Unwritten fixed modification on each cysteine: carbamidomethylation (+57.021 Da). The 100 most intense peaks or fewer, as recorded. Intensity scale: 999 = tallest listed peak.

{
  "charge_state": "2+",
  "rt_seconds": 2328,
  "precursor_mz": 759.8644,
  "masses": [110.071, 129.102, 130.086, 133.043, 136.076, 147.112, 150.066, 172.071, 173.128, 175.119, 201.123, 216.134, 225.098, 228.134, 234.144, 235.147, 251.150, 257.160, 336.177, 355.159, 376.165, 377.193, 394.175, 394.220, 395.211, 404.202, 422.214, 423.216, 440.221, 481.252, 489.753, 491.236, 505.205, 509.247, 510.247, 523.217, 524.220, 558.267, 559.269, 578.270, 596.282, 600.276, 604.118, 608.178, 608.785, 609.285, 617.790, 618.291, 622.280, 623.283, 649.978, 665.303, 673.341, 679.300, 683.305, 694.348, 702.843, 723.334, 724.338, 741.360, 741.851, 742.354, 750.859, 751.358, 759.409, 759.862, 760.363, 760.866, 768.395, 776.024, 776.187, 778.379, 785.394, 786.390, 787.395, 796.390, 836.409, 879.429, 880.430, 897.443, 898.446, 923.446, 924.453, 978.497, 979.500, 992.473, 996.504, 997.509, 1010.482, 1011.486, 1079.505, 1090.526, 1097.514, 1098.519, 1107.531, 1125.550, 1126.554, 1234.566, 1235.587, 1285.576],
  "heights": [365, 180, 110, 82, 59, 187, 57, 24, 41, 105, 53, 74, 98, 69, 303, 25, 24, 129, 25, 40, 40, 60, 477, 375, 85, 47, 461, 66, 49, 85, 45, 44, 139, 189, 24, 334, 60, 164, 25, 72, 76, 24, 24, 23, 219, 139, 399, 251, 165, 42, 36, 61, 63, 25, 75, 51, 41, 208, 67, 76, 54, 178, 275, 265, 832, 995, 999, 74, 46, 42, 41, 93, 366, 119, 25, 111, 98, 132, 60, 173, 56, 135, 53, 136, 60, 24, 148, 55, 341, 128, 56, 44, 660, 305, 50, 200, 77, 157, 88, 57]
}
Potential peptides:
* GGGLHSSSLTVECSK [99%]
Mods: only the fixed ones
Calculated monoisotopic mass: 1517.7144 Da
Error: -0.1 ppm
Intensity explained: 81%
Bond coverage: 13 of 14
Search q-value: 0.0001
Precursor neutral mass: 1517.714 Da
Residues the ladder does not order: none
Annotated peaks: 110.071 is Imm-H; 129.102 is y1-H2O; 130.086 is y1-NH3; 133.043 is Imm-C(cam); 147.112 is y1; 172.071 is b3; 173.128 is SL-CO internal; 201.123 is SL internal; 216.134 is y2-H2O; 225.098 is HS internal; 228.134 is GGL internal; 234.144 is y2; 235.147 is y2 13C; 251.150 is LH internal; 376.165 is y3-H2O; 394.175 is y3; 394.220 is a5; 404.202 is b5-H2O; 422.214 is b5; 423.216 is b5 13C; 440.221 is b10-H2O^2+; 481.252 is a6; 489.753 is b11-H2O^2+; 491.236 is b6-H2O; 505.205 is y4-H2O; 509.247 is b6; 510.247 is b6 13C; 523.217 is y4; 524.220 is y4 13C; 578.270 is b7-H2O; 596.282 is b7; 608.785 is y11-H2O^2+; 609.285 is y11-H2O^2+ 13C; 617.790 is y11^2+; 618.291 is y11^2+ 13C; 622.280 is y5; 623.283 is y5 13C; 665.303 is b8-H2O; 683.305 is b8; 702.843 is y13^2+; 723.334 is y6; 724.338 is y6 13C; 750.859 is precursor-H2O^2+; 751.358 is precursor-H2O^2+ 13C; 759.862 is precursor^2+; 760.363 is precursor^2+ 13C; 760.866 is precursor^2+ 13C2; 768.395 is a9; 778.379 is b9-H2O; 796.390 is b9; 836.409 is y7; 879.429 is b10-H2O; 880.430 is b10-H2O 13C; 897.443 is b10; 898.446 is b10 13C; 923.446 is y8; 924.453 is y8 13C; 978.497 is b11-H2O; 979.500 is b11-H2O 13C; 992.473 is y9-H2O; 996.504 is b11; 997.509 is b11 13C; 1010.482 is y9; 1011.486 is y9 13C; 1079.505 is y10-H2O; 1097.514 is y10; 1098.519 is y10 13C; 1107.531 is b12-H2O; 1125.550 is b12; 1126.554 is b12 13C; 1234.566 is y11; 1285.576 is b13

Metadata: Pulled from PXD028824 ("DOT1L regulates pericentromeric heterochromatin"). Sample organism: Mus musculus. Recorded for this sample: material: embryonic stem cells. The protein sample was treated with trypsin for digestion. The spectra were recorded on Q Exactive Plus.